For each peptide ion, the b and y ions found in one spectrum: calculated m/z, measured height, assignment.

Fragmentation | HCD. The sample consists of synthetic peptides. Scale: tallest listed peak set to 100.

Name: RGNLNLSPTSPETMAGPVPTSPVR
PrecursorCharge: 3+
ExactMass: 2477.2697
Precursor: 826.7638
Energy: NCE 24
ms2:
- [175.12, 2, "y1"]
- [186.12, 1, "y3^2"]
- [328.17, 1, "b3"]
- [328.69, 24, "y6^2"]
- [334.70, 1, "b6^2"]
- [371.24, 6, "y3"]
- [378.22, 1, "y7^2"]
- [426.75, 18, "y8^2"]
- [441.26, 2, "b4"]
- [455.26, 8, "y9^2"]
- [458.27, 7, "y4"]
- [477.26, 1, "b9^2"]
- [490.78, 4, "y10^2"]
- [520.78, 2, "b10^2"]
- [555.30, 4, "b5"]
- [556.30, 3, "y11^2"]
- [559.32, 2, "y5"]
- [569.30, 1, "b11^2"]
- [606.82, 2, "y12^2"]
- [633.83, 9, "b12^2"]
- [656.37, 90, "y6"]
- [668.38, 20, "b6"]
- [684.35, 36, "b13^2"]
- [719.87, 15, "y14^2"]
- [749.87, 10, "b14^2"]
- [755.42, 49, "b7"]
- [763.39, 3, "y15^2"]
- [785.39, 22, "b15^2"]
- [813.90, 21, "b16^2"]
- [813.91, 21, "y16^2"]
- [852.49, 90, "y8"]
- [862.43, 10, "b17^2"]
- [862.44, 10, "y17^2"]
- [905.95, 2, "y18^2"]
- [909.52, 100, "y9"]
- [911.96, 5, "b18^2"]
- [953.52, 13, "b9"]
- [980.55, 45, "y10"]
- [1011.01, 1, "b20^2"]
- [1040.55, 55, "b10"]
- [1111.59, 8, "y11"]
- [1212.64, 5, "y12"]
- [1266.64, 9, "b12"]
- [1341.68, 2, "y13"]
- [1367.69, 5, "b13"]
- [1438.74, 6, "y14"]
- [1498.73, 5, "b14"]
- [1525.77, 1, "y15"]
- [1569.77, 8, "b15"]
- [1626.79, 13, "b16"]
- [1626.82, 13, "y16"]
- [1822.91, 2, "b18"]

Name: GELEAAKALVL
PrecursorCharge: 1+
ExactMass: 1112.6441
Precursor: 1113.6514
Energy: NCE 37
ms2:
- [187.07, 76, "b2"]
- [231.17, 6, "y2"]
- [300.16, 78, "b3"]
- [429.20, 37, "b4"]
- [500.24, 41, "b5"]
- [543.39, 13, "y5"]
- [571.27, 37, "b6"]
- [699.37, 9, "b7"]
- [770.40, 100, "b8"]
- [883.49, 23, "b9"]

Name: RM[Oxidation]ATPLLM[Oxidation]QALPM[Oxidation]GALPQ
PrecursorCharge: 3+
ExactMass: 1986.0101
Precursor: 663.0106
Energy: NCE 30
ms2:
- [147.08, 58, "y1"]
- [244.13, 100, "y2"]
- [357.21, 6, "y3"]
- [400.23, 4, "b7^2"]
- [473.75, 8, "b8^2"]
- [537.78, 6, "b9^2"]
- [573.29, 23, "b10^2"]
- [632.31, 6, "y6"]
- [686.37, 12, "b6"]
- [729.36, 11, "y7"]
- [780.39, 6, "b14^2"]
- [799.45, 11, "b7"]
- [1145.58, 7, "b10"]
- [1258.66, 22, "b11"]

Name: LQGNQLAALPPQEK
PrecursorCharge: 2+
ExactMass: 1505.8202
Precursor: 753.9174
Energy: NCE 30
ms2:
- [147.11, 1, "y1"]
- [242.15, 12, "b2"]
- [276.16, 2, "y2"]
- [299.17, 3, "b3"]
- [404.21, 1, "y3"]
- [413.21, 5, "b4"]
- [501.27, 8, "y4"]
- [541.27, 4, "b5"]
- [598.32, 100, "y5"]
- [654.36, 3, "b6"]
- [697.38, 1, "y13^2"]
- [711.40, 9, "y6"]
- [725.39, 2, "b7"]
- [782.44, 11, "y7"]
- [796.43, 4, "b8"]
- [853.48, 20, "y8"]
- [909.52, 4, "b9"]
- [966.56, 10, "y9"]
- [1094.62, 2, "y10"]
- [1208.66, 2, "y11"]
- [1265.68, 11, "y12"]